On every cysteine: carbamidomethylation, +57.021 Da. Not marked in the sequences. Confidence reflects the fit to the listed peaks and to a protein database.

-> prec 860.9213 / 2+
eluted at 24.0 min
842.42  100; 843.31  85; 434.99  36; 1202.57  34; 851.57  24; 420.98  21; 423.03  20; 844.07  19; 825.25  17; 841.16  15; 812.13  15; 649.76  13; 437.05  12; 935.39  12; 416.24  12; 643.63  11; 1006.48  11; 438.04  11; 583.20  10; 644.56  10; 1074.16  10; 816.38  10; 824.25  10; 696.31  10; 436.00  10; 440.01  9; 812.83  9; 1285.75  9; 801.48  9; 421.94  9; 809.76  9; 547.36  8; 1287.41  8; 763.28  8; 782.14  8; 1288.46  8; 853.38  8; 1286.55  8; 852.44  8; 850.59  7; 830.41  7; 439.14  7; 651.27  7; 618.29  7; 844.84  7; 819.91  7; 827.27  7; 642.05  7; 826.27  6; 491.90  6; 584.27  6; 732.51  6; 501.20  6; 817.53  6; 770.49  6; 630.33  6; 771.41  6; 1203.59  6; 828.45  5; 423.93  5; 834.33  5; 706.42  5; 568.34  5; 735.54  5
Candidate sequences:
- SAATSTPVAGSGSGSVQEK 90%
Molecular formula: C69H117N21O30 | Calculated monoisotopic mass: 1719.8275 Da | Precursor mass error: +0.3 ppm | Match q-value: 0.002 | Residues the ladder does not order: S1-A2, A3-T4, S5-T6, P7-V8, G10-K19
Identified fragments: [(501.20, "b6-H2O"), (630.33, "y6-NH3"), (696.31, "y15^2+"), (782.14, "y17^2+"), (935.39, "y10"), (1006.48, "y11"), (1202.57, "y13"), (1203.59, "y13 M+1")]

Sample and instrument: Peptides were generated by digestion with trypsin. Fragmented by CID. Fragments were measured at unit resolution, so match them within 0.5 m/z.